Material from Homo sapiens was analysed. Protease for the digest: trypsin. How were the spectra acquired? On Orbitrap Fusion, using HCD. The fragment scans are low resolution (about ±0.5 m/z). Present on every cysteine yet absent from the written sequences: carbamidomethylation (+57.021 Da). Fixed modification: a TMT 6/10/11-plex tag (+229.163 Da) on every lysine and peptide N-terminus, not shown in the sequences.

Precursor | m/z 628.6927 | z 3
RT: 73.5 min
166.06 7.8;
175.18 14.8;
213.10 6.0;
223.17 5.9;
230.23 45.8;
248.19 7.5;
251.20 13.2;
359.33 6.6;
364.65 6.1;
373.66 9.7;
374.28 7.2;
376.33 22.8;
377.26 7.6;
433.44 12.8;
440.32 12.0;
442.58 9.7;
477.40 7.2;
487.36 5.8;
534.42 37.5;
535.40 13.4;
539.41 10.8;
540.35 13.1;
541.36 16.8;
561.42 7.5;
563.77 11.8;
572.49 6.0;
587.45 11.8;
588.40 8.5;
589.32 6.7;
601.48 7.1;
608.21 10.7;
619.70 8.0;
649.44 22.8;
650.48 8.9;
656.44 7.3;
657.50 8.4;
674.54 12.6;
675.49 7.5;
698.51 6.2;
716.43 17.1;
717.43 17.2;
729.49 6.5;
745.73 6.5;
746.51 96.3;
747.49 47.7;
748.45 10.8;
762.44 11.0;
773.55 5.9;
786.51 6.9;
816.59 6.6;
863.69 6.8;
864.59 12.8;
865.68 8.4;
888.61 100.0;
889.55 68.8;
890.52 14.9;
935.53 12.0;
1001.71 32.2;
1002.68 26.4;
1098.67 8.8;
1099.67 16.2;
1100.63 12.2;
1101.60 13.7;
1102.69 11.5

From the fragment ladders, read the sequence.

The precursor's neutral mass is 1883.056 Da, given m/z 628.6927 and charge 3+.

The y ions, taken from the C-terminus, build up from water plus a proton (19.018):
y1 376.33: +357.31 = K(+229.16)
y2 477.40: +101.07 = T
y3 534.42: +57.02 = G
y4 649.44: +115.02 = D
y5 746.51: +97.07 = P
Taking the last y ion from MH+ leaves 1137.55 = an unresolved gap

From a start of one proton (1.007), the b ions read from the N-terminal end:
b2 440.32: +439.31 = maybe L/I + P, after taking off the terminal +229.16; order not shown
b3 587.45: +147.13 = F
b4 674.54: +87.09 = S
b5 773.55: +99.01 = V
b6 888.61: +115.06 = D
b7 1001.71: +113.10 = L/I

Given the precursor mass, the b ion at 1001.71 and the y ion at 746.51 break bonds that are 136.85 apart: H

Partial sequence: (439.31 Da)FSVDLHPDGTK. Read L as L or I.

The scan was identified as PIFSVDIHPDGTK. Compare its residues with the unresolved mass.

439.31 = (tmt)-PI (calculated 439.300)
The whole peptide comes to 1883.056 Da, against 1883.056 measured.

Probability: 99%
Fragment annotation: 359.33: y1-NH3 | 376.33: y1 | 377.26: y1 iso1 | 433.44: y6-H2O^2+ or y10^3+ | 440.32: b2 | 442.58: y6^2+ | 477.40: y2 | 534.42: y3 | 535.40: y3 iso1 | 587.45: b3 | 649.44: y4 | 650.48: y4 iso1 | 656.44: b4-H2O | 674.54: b4 | 729.49: y5-NH3 | 746.51: y5 | 747.49: y5 iso1 | 773.55: b5 | 888.61: b6 | 889.55: b6 iso1 | 1001.71: b7